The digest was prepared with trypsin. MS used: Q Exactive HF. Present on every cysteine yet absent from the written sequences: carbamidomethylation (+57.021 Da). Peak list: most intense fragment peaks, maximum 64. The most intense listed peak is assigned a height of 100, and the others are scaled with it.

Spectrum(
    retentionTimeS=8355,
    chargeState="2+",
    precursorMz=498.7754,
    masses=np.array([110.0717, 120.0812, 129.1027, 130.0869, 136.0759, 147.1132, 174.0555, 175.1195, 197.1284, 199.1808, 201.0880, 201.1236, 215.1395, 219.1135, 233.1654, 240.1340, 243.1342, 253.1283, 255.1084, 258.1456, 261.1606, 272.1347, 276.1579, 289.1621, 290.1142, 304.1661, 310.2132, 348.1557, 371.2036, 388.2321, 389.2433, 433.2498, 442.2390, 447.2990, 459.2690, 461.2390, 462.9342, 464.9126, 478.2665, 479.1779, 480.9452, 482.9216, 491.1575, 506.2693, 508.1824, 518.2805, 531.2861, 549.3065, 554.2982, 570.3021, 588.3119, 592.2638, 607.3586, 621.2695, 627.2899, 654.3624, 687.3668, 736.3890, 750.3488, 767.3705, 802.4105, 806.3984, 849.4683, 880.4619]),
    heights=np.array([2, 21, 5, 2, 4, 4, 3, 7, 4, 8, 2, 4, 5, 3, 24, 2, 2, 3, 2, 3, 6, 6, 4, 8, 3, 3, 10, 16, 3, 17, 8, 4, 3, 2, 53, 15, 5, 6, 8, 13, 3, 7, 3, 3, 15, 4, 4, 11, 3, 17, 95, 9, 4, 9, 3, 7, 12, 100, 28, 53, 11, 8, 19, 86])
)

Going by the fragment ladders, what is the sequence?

With m/z 498.7754 and charge 2+, the precursor has a neutral mass of 995.536 Da.

Series: y; read from: C-terminus; start: water plus a proton (19.018):
y1 147.1132: +128.0954 = K
y2 276.1579: +129.0447 = E
y3 389.2433: +113.0854 = L/I
y4 518.2805: +129.0372 = E
y6 736.3890: +218.1085 = a gap, perhaps A + F
y7 849.4683: +113.0793 = L/I
Gap between the last y ion and the whole peptide (MH+): 147.08 = F

So far the sequence reads FL<218.1085>ELEK, with masses in place of the unread parts. Any L could be I.

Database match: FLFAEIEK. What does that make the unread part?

Gap 218.1085 -> FA (218.106)
Total: 995.533 Da calculated, 995.536 Da from the precursor.

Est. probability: 99%
Assigned peaks: 147.11 is y1+, 276.16 is y2+, 389.24 is y3+, 518.28 is y4+, 736.39 is y6+, 849.47 is y7+, 261.16 is b2+, 129.10 is y1-H2O+, 130.09 is y1-NH3+, 258.15 is y2-H2O+, 233.17 is a2+, 348.16 is internal-FAE, 461.24 is internal-LFAE, 120.08 is immonium F